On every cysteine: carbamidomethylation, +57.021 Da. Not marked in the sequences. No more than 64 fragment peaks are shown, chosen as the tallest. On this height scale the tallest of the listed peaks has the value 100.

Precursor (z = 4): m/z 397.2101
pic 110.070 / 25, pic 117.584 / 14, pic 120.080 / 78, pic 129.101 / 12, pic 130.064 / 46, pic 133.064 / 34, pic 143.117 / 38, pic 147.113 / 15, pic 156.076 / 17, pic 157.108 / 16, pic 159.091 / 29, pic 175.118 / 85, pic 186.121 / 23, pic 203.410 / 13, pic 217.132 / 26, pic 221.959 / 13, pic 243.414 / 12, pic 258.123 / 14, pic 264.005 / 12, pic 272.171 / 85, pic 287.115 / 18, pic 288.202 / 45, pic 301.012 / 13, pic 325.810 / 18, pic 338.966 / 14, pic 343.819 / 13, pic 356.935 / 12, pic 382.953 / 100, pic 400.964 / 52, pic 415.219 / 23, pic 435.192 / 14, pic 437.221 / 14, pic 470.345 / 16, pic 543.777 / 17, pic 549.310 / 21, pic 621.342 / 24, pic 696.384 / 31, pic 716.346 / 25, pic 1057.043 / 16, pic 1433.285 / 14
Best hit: NVHDLHIWAVEPR
Estimated confidence: fairly high, 90%
Formula: C72H108N22O19 | Calculated monoisotopic mass: 1584.8161 Da | Error: -3.0 ppm | Share of listed intensity explained: 30% | Bond coverage: 5 of 12 | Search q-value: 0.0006 | From protein: Zinc transporter ZitB (zitB, A0A0K2GFU5) | Position in protein: 229-241 | Taxon: Nitrospira moscoviensis
Interpreted peaks: 110.070: imm H, 157.108: y1-18, 159.091: imm W, 175.118: y1, 186.121: a2, 272.171: y2, 415.219: b7^2, 543.777: b9^2, 716.346: b6

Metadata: The sample is from Nitrospira moscoviensis. Recorded for this sample: run type: fraction series; strain: M-1; genome: NZ_CP011801.1; material: cells; medium: NOB mineral salts medium with nitrite; setting: membrane bioreactor, steady state; extract: soluble protein fraction, high pH reversed-phase fractionated; fraction: high pH fraction 8. Enzyme: trypsin. The instrument was Q Exactive.